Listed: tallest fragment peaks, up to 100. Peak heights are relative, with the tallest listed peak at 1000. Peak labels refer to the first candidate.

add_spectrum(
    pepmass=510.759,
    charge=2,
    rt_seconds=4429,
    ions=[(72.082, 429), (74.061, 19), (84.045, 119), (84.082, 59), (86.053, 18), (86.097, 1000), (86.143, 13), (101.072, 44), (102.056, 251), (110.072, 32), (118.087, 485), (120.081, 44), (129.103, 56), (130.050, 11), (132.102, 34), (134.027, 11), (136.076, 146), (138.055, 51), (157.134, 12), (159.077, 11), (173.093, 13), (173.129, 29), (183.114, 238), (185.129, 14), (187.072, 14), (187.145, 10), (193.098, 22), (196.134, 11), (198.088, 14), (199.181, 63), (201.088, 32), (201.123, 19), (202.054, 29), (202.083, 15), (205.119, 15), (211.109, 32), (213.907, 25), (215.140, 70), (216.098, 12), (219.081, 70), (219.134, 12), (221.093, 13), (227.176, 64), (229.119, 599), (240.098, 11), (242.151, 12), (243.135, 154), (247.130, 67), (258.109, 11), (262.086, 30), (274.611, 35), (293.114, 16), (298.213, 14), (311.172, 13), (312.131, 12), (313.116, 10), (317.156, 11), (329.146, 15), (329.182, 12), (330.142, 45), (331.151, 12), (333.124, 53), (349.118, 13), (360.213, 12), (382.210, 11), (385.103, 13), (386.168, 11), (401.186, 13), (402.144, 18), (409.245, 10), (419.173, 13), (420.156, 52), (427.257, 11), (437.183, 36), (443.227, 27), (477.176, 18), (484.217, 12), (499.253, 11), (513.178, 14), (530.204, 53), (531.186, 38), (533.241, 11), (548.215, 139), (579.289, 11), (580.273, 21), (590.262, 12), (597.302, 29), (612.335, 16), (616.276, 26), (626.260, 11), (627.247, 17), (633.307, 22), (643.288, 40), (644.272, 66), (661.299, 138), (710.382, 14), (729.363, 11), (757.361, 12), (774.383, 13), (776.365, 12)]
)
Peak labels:
  118.087 y1 +V
  247.130 y2 +E
  360.213 y3 +L
  219.081 b2 +AM[Oxidation]
  333.124 b3 +N
  420.156 b4 +S
  548.215 b5 +Q
  661.299 b6 +I
  774.383 b7 +L
  229.119 y2-H2O
  402.144 b4-H2O
  484.217 b5-CH4SO
  530.204 b5-H2O
  531.186 b5-NH3
  597.302 b6-CH4SO
  643.288 b6-H2O
  644.272 b6-NH3
  710.382 b7-CH4SO
  757.361 b7-NH3
  633.307 a6
  198.088 internal-SQ-H2O
  199.181 internal-IL-CO
  202.083 internal-NS
  215.140 internal-LE-CO
  216.098 internal-SQ
  227.176 internal-IL
  242.151 internal-QI
  243.135 internal-LE
  262.086 internal-M[Oxidation]N
  311.172 internal-SQI-H2O
  312.131 internal-NSQ-H2O
  329.182 internal-SQI
  330.142 internal-NSQ
  349.118 internal-M[Oxidation]NS
  443.227 internal-NSQI
  477.176 internal-M[Oxidation]NSQ
  72.082 immonium V
  84.045 immonium E-H2O
  86.097 immonium L/I
  101.072 immonium Q
  102.056 immonium E
Putative peptide: AM[Oxidation]NSQILEV
Estimated confidence: 0.99
Mods: oxidation on M2
Molecular formula: C42H73N11O16S
Matched intensity: 75%
Backbone bonds with an ion: 7 of 8
Organism: Homo sapiens
Order not shown by the fragments: A1-M2

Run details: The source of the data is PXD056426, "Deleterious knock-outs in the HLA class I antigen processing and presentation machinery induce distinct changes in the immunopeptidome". Sampled organism(s): Homo sapiens. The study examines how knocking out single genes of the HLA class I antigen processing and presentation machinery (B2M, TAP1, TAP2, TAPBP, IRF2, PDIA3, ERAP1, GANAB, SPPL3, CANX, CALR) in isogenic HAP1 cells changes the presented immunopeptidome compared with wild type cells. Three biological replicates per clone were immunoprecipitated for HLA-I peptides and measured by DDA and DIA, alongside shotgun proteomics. Experimental condition: strain: HAP1; material: cultured cells; extract: HLA class I immunopeptides (W6/32 immunoprecipitation). Which protease was used? None; the peptides were measured undigested. The fragmentation method was HCD, and the measurements were made on Q Exactive HF.